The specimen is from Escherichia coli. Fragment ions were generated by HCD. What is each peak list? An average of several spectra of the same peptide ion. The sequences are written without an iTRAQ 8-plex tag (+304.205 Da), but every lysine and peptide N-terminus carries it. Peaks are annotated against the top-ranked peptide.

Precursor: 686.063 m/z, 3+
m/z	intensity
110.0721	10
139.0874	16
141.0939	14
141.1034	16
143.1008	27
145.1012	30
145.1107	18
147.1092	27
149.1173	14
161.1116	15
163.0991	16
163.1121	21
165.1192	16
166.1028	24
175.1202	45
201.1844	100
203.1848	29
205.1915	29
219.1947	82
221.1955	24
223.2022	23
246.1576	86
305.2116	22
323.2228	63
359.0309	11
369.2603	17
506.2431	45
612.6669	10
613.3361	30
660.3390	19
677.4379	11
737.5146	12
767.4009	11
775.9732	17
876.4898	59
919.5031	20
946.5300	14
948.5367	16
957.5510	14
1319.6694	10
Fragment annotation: y1+ = 175.1202, y2+ = 246.1576, y4+ = 506.2431, y8+ = 1319.6694, y8++ = 660.3390, b1+ = 737.5146, b1++ = 369.2603, b5++ = 775.9732, immonium H = 110.0721, intact tag = 305.2116
Candidates, best first: {"KHKEDMEAR": 0.99}
Modified residues: only the fixed ones
Molecular formula: C67[13C]21H150N25[15N]3O25S
Theoretical neutral mass: 2055.1663 Da
Intensity explained: 26%
Cleavages seen: 4 of 8
Residues the ladder does not order: H2-D5, M6-E7